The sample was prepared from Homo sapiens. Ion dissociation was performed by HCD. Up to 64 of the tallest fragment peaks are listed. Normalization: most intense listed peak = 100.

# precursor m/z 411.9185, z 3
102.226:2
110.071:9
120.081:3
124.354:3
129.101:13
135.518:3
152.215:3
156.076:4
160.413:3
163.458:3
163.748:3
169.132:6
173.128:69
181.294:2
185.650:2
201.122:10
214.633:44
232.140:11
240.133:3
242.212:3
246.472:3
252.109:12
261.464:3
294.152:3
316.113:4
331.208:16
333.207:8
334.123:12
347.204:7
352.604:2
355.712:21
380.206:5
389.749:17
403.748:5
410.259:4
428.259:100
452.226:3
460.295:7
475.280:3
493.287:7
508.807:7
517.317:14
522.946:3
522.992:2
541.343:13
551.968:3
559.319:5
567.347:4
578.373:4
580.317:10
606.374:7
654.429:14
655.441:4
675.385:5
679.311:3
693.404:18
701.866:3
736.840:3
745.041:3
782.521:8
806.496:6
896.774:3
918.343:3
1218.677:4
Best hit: TVNHKLLPVGR (very strong, 99%)
Modified residues: none
Chemical formula: C55H96N18O14
Precursor mass error: -1.4 ppm
Matched intensity: 68%
Backbone bonds with an ion: 8 of 10
Protein: Complement C3 (C3, P01024)
Position in protein: 151-161
Precursor neutral mass: 1232.734 Da
Residues whose order the peaks leave open: T1-V2, G10-R11
Labelled peaks: 110.07: imm(H), 173.13: a(2), 201.12: b(2), 214.63: y(4)^2, 232.14: y(2), 252.11: int NH, 331.21: y(3), 347.20: b(6)^2, 380.21: int NHK, 403.75: b(7)^2, 428.26: y(4), 452.23: b(4), 460.30: y(8)^2, 493.29: b(9)-NH3^2, 508.81: y(9)-NH3^2, 517.32: y(9)^2, 541.34: y(5), 580.32: b(5), 654.43: y(6), 675.39: b(6)-H2O, 693.40: b(6), 782.52: y(7), 806.50: b(7)